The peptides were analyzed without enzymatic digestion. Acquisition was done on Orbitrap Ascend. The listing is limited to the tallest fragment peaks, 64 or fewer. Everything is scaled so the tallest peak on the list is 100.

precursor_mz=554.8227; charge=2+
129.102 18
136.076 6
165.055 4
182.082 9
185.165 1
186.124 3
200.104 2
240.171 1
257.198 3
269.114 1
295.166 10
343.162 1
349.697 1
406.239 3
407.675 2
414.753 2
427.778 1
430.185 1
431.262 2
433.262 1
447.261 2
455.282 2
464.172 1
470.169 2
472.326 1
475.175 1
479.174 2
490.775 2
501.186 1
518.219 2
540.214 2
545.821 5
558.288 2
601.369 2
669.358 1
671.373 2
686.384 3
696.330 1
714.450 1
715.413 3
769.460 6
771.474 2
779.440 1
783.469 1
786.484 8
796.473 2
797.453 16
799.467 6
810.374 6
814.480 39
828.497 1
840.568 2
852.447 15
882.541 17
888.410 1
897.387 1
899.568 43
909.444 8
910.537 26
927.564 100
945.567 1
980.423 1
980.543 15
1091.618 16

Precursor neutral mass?
1107.631 Da; that is (m/z − 1.00728) times 2.

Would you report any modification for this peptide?
No, none to report.

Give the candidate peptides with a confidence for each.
{"KKSKENVLY": "firm, 99%"}

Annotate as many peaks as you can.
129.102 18 ?
136.076 6 Y immonium
165.055 4 ?
182.082 9 y1
185.165 1 ?
186.124 3 ?
200.104 2 ?
240.171 1 b2-NH3
257.198 3 b2
269.114 1 ?
295.166 10 y2
343.162 1 ENV internal
349.697 1 b6-NH3^2
406.239 3 ?
407.675 2 ?
414.753 2 ?
427.778 1 ?
430.185 1 ?
431.262 2 ?
433.262 1 ?
447.261 2 ?
455.282 2 b8-H2O^2
464.172 1 ?
470.169 2 ?
472.326 1 b4
475.175 1 ?
479.174 2 ?
490.775 2 y8^2
501.186 1 ?
518.219 2 ?
540.214 2 ?
545.821 5 prec-H2O^2
558.288 2 ?
601.369 2 b5
669.358 1 ?
671.373 2 ?
686.384 3 ?
696.330 1 ?
714.450 1 ?
715.413 3 b6
769.460 6 ?
771.474 2 ?
779.440 1 ?
783.469 1 ?
786.484 8 a7
796.473 2 b7-H2O
797.453 16 b7-NH3
799.467 6 ?
810.374 6 ?
814.480 39 b7
828.497 1 ?
840.568 2 ?
852.447 15 y7
882.541 17 ?
888.410 1 ?
897.387 1 ?
899.568 43 a8
909.444 8 ?
910.537 26 b8-NH3
927.564 100 b8
945.567 1 ?
980.423 1 ?
980.543 15 y8
1091.618 16 ?

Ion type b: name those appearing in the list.
b2, b4, b5, b6, b7 and b8.